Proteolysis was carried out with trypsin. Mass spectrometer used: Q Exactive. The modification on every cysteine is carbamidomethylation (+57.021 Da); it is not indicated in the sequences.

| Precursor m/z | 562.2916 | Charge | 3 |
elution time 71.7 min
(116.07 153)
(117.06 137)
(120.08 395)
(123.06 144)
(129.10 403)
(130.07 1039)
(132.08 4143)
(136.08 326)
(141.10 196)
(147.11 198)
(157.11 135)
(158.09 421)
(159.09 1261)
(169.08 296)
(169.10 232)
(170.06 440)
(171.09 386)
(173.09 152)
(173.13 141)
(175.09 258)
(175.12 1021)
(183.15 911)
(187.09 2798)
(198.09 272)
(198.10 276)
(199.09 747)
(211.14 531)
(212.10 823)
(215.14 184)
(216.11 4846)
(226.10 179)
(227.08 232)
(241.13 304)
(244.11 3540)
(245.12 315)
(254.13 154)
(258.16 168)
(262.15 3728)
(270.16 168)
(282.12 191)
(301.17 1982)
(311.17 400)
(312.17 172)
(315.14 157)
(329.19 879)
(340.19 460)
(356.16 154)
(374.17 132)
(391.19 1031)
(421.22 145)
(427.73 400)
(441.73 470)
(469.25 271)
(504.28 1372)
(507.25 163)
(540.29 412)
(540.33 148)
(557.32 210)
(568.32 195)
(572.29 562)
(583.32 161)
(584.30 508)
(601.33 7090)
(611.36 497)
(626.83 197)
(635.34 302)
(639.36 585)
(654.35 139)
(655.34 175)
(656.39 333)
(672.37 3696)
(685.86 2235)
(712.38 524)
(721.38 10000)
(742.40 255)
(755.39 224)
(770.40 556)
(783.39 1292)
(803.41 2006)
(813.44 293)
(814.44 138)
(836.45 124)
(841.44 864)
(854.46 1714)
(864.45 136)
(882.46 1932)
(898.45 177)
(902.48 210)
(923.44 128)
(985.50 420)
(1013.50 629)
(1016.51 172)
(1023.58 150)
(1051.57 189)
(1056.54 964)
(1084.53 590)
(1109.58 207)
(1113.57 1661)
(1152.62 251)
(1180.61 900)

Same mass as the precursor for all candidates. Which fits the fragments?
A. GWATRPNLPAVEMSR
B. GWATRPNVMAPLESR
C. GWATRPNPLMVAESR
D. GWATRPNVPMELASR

Option B.

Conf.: near certain, 99%
Peaks accounted for:
141.10 → int. AP-CO
157.11 → y1-H2O+
158.09 → y1-NH3+
159.09 → Imm-W
169.10 → int. AP
173.09 → int. AT
175.12 → y1+
183.15 → int. PL-CO
211.14 → int. PL
212.10 → int. PN
216.11 → a2+
226.10 → b2-H2O+
244.11 → b2+
245.12 → y2-NH3+
258.16 → int. TR
262.15 → y2+
301.17 → y5++
311.17 → int. PNV
315.14 → b3+
329.19 → int. ATR
340.19 → int. PLE
374.17 → y3-NH3+
391.19 → y3+
441.73 → b8++
469.25 → int. TRPN
504.28 → y4+
507.25 → b9++
572.29 → b5+
583.32 → y5-H2O+
584.30 → y5-NH3+
601.33 → y5+
626.83 → y11-NH3++
635.34 → y11++
654.35 → y6-H2O+
655.34 → y6-NH3+
672.37 → y6+
685.86 → y12++
712.38 → y13-H2O++
721.38 → y13++
755.39 → a7+
783.39 → b7+
803.41 → y7+
854.46 → a8+
864.45 → b8-H2O+
882.46 → b8+
902.48 → y8+
985.50 → a9+
1013.50 → b9+
1016.51 → y9+
1056.54 → a10+
1084.53 → b10+
1113.57 → y10+